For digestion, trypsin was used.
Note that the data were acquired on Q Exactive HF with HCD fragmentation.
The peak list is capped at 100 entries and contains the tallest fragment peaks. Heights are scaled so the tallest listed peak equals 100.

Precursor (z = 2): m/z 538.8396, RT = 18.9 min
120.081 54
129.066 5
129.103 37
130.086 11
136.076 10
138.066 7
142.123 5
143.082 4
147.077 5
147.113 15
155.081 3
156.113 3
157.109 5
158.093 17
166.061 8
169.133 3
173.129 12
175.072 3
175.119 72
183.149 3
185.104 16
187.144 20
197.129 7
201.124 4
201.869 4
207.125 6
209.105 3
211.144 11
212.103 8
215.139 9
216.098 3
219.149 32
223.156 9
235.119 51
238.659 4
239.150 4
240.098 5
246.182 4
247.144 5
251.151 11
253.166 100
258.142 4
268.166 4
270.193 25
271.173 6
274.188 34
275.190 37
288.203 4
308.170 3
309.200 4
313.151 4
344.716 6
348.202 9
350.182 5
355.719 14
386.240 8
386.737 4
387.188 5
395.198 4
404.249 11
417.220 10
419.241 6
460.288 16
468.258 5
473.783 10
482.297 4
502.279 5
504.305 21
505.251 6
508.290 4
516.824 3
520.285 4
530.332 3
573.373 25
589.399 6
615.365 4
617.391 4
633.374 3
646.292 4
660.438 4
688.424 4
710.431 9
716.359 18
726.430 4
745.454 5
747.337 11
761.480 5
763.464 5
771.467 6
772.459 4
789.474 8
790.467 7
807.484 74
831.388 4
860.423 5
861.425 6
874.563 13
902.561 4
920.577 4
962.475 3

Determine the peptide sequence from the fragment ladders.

The precursor has m/z 538.8396 and charge 2+, which gives a neutral mass of 1075.665 Da.

y series, C-terminal end first, starting from the mass of water plus a proton (19.018):
y1 175.119: +156.101 = R
y2 288.203: +113.084 = L/I
y4 460.288: +172.085 = a gap that may be A + T (this step gives no order)
y5 573.373: +113.085 = L/I
y6 710.431: +137.058 = H
y7 807.484: +97.053 = P
Last y ion to MH+: 269.19 = a gap that may be L/I + R (this step gives no order)

b ions, from the N-terminus, starting at a proton (1.007):
b2 270.193: +269.186 = a gap that may be L/I + R (this step gives no order)
b4 504.305: +234.112 = a gap that may be A + Y, or F + S, or H + P (this step gives no order)
b5 617.391: +113.086 = L/I
b6 688.424: +71.033 = A
b7 789.474: +101.050 = T
b8 902.561: +113.087 = L/I
Whole peptide (MH+, less water) minus the last b ion: 156.10 = R

What the steps support is (269.186 Da)PHLATLR; they leave the rest open. L is written for L/I.

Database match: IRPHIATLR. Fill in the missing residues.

269.186: IR, 269.185 by calculation
Total: 1075.661 Da calculated, 1075.665 Da from the precursor.

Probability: 99%
Assignments:
- y1-H2O, 157.109
- y1-NH3, 158.093
- y1, 175.119
- internal TL-CO, 187.144
- internal TL-H2O, 197.129
- internal PH-CO, 207.125
- internal TL, 215.139
- internal HI-CO, 223.156
- internal PH, 235.119
- internal HI, 251.151
- b2-NH3, 253.166
- b2, 270.193
- y2-NH3, 271.173
- y2, 288.203
- b5++, 309.200
- b6++, 344.716
- internal PHI, 348.202
- y6++, 355.719
- b7-H2O++, 386.240
- y7++, 404.249
- internal PHIA, 419.241
- y4, 460.288
- y8-NH3++, 473.783
- y8++, 482.297
- b4, 504.305
- internal PHIAT, 520.285
- y5, 573.373
- b5, 617.391
- internal PHIATL, 633.374
- b6, 688.424
- y6, 710.431
- a7, 761.480
- b7-H2O, 771.467
- b7, 789.474
- y7, 807.484
- a8, 874.563
- b8, 902.561